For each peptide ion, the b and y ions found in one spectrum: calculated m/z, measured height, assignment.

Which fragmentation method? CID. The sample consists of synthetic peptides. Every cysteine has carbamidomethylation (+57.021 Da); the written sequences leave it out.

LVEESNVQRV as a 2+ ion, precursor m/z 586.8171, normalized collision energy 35
213.160 240 b2
274.187 310 y2
342.202 90 b3
351.698 20 y6^2
402.246 490 y3
471.245 250 b4
480.741 240 y8^2
501.314 180 y4
528.278 999 b9^2
530.275 60 y9^2
558.277 70 b5
615.357 170 y5
672.320 50 b6
702.389 360 y6
771.388 180 b7
831.432 310 y7
899.447 150 b8
960.474 769 y8
1059.543 20 y9

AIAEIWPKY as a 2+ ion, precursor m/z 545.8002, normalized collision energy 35
182.081 80 y1
185.128 180 b2
256.166 80 b3
310.176 120 y2
385.208 240 b4
407.229 769 y3
453.740 200 y7^2
455.263 70 b8^2
498.292 470 b5
510.282 30 y8^2
593.308 749 y4
684.372 589 b6
706.392 260 y5
781.424 90 b7
835.435 190 y6
906.472 999 y7
909.519 200 b8

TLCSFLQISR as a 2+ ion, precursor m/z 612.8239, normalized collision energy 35
175.119 20 y1
215.139 100 b2
262.151 140 y2
375.170 210 b3
382.227 20 y6^2
462.202 40 b4
503.294 240 y4
505.758 999 y8^2
562.300 80 y9^2
616.378 10 y5
722.354 110 b6
763.446 140 y6
850.413 360 b7
963.497 180 b8
1010.509 480 y8
1050.529 100 b9

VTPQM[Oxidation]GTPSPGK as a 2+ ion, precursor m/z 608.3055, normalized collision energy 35
201.123 10 b2
301.187 30 y3
485.272 40 y5
508.247 999 y10^2
558.771 20 y11^2
643.341 10 y7
731.339 20 b7
790.376 10 y8
915.424 20 b9
1015.488 70 y10

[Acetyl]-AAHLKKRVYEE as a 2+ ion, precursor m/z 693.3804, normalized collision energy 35
277.103 30 y2
322.151 769 b3
424.267 40 b7^2
435.235 440 b4
440.166 40 y3
473.801 50 b8^2
532.809 30 y8^2
539.235 80 y4
555.333 729 b9^2
563.330 150 b5
601.338 270 y9^2
619.854 999 b10^2
636.857 240 y10^2
695.336 10 y5
823.431 649 y6
847.526 100 b7
946.594 120 b8
951.526 809 y7
1064.610 410 y8
1109.658 50 b9
1201.669 30 y9
1238.700 30 b10

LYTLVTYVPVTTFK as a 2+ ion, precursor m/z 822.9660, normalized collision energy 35
277.155 20 b2
294.181 10 y2
378.202 50 b3
395.229 20 y3
491.286 50 b4
496.277 50 y4
528.292 10 y9^2
577.826 20 y10^2
590.355 180 b5
684.892 40 y12^2
691.403 140 b6
692.398 589 y6
791.466 579 y7
854.466 110 b7
953.534 170 b8
954.529 509 y8
1055.577 999 y9
1149.655 20 b10
1154.646 270 y10
1250.703 30 b11
1267.730 50 y11
1368.777 60 y12

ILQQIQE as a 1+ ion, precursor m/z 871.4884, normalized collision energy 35
276.119 10 y2
355.234 130 b3
389.203 10 y3
483.293 340 b4
517.262 70 y4
596.377 999 b5
645.320 140 y5
724.435 509 b6
758.404 30 y6

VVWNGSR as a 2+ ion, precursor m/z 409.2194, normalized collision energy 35
199.144 300 b2
310.151 110 y5^2
319.172 40 y3
359.685 20 y6^2
385.223 40 b3
433.215 70 y4
499.266 20 b4
619.295 999 y5
718.363 30 y6

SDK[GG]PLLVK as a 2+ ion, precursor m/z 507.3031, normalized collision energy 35
147.113 30 y1
203.066 30 b2
246.181 140 y2
271.632 170 b4^2
285.205 20 y5^2
359.265 100 y3
384.716 10 b6^2
406.274 999 y6^2
434.250 20 b7^2
445.204 430 b3
463.787 190 y7^2
472.349 30 y4
569.402 879 y5
655.341 50 b5
768.425 130 b6
811.540 200 y6
867.493 230 b7

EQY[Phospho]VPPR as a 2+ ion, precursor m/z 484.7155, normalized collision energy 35
175.119 10 y1
272.172 20 y2
369.224 999 y3
468.293 30 y4
600.207 30 b4
711.323 30 y5

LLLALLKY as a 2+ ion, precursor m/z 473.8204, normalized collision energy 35
182.081 679 y1
227.175 450 b2
268.676 80 y4^2
304.194 40 y5^2
310.176 240 y2
340.259 50 b3
360.736 270 y6^2
383.283 689 b7^2
411.297 140 b4
417.278 60 y7^2
423.260 290 y3
524.381 140 b5
536.344 110 y4
607.381 210 y5
637.465 440 b6
720.465 669 y6
765.560 999 b7
833.549 50 y7

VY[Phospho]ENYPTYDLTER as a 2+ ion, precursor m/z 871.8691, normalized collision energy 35
343.105 70 b2
405.209 30 y3
472.148 40 b3
497.746 10 y8^2
518.293 30 y4
586.191 80 b4
633.320 90 y5
749.254 509 b5
796.384 50 y6
822.335 100 y12^2
846.307 20 b6
897.431 30 y7
947.355 10 b7
994.484 999 y8
1110.418 40 b8
1157.547 130 y9
1225.445 20 b9
1271.590 60 y10
1338.529 20 b10
1400.633 80 y11
1568.619 10 b12

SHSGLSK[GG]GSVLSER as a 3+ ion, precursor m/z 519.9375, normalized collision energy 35
175.119 70 y1
185.079 20 b4^2
225.098 270 b2
241.622 10 b5^2
252.642 20 y4^2
302.177 20 y5^2
304.162 50 y2
312.130 70 b3
345.693 10 y6^2
369.152 70 b4
374.203 20 y7^2
391.194 400 y3
406.206 220 b7^2
434.717 120 b8^2
478.233 200 b9^2
482.236 909 b5
495.272 300 y8^2
504.278 999 y4
527.767 80 b10^2
538.788 120 y9^2
569.268 150 b6
584.309 230 b11^2
595.330 40 y10^2
603.346 330 y5
623.841 130 y11^2
627.826 70 b12^2
667.357 380 y12^2
690.378 230 y6
692.347 90 b13^2
735.887 20 y13^2
747.400 410 y7
811.406 40 b7
868.427 30 b8
955.459 10 b9

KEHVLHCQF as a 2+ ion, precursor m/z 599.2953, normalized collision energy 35
258.145 90 b2
294.145 90 y2
352.663 10 y5^2
372.711 30 b6^2
395.204 80 b3
402.197 10 y6^2
452.727 100 b7^2
454.175 210 y3
470.727 80 y7^2
494.272 300 b4
516.756 929 b8^2
535.248 210 y8^2
591.234 999 y4
607.356 60 b5
704.318 240 y5
744.415 370 b6
803.387 120 y6
904.446 120 b7
940.446 180 y7
1069.488 110 y8